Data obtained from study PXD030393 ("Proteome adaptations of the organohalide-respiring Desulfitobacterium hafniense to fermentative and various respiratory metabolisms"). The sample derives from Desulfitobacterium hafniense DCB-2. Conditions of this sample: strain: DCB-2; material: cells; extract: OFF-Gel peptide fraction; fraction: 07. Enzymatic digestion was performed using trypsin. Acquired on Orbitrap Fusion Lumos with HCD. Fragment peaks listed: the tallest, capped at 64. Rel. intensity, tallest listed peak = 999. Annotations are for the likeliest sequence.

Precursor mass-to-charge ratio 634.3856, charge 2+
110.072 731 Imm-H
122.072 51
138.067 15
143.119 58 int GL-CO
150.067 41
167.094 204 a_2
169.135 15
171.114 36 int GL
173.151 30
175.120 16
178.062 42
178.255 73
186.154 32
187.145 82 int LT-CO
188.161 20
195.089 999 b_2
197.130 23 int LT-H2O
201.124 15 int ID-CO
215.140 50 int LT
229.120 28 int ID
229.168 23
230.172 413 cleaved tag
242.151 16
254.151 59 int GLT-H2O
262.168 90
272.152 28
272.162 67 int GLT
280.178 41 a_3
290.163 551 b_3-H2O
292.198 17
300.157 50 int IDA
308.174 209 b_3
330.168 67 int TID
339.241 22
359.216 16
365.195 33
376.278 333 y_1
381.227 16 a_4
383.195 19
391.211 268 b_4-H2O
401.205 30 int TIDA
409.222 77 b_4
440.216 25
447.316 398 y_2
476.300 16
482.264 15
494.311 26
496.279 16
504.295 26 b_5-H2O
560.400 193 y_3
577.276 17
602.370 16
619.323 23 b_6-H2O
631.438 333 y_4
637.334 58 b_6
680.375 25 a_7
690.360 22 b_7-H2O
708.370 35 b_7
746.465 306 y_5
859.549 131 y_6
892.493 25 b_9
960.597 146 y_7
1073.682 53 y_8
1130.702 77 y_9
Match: HGLTIDALAK(+229.16)
Confidence: 99%
Formula: C54[13C]4H99N14[15N]O16
Precursor mass error: +5.3 ppm
Share of listed intensity explained: 90%
Bond coverage: 9 of 9
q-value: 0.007
From protein: Peptidoglycan-binding LysM (Dhaf_2242, B8FSR2)
Observed mass: 1266.757 Da
Stretches of unproven order: none